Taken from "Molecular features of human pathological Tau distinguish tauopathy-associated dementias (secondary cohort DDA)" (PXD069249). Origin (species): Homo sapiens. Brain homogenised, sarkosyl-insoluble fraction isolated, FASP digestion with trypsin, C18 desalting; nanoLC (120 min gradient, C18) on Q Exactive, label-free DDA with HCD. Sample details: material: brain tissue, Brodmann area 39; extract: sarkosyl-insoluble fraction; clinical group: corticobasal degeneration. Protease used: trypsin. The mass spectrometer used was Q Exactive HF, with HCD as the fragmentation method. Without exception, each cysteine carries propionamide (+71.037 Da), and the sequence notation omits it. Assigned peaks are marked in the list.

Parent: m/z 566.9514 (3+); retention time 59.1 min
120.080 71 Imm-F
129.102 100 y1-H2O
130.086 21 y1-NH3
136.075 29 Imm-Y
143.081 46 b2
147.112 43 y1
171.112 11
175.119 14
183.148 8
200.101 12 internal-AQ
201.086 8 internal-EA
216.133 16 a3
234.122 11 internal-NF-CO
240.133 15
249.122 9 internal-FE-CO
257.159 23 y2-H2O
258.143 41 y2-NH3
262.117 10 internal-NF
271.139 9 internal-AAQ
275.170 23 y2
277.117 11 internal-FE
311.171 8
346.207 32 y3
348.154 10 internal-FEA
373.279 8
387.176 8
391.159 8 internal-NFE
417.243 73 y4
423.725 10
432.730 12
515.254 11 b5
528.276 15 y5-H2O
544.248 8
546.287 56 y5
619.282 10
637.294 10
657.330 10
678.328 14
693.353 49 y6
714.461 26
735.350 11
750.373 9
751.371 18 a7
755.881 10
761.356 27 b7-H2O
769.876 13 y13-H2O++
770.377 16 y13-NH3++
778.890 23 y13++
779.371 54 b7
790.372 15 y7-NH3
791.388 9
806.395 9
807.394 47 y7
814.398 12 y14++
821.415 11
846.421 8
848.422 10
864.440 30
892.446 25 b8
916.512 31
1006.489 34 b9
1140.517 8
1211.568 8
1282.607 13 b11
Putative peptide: AATS[Formyl]RYTLNFEAAQK (confidence 60%); alternatively AAT[Formyl]SRYTLNFEAAQK (confidence 25%)
From protein: Versican core protein (VCAN, P13611) | Organism: Homo sapiens | Neutral mass: 1697.832 Da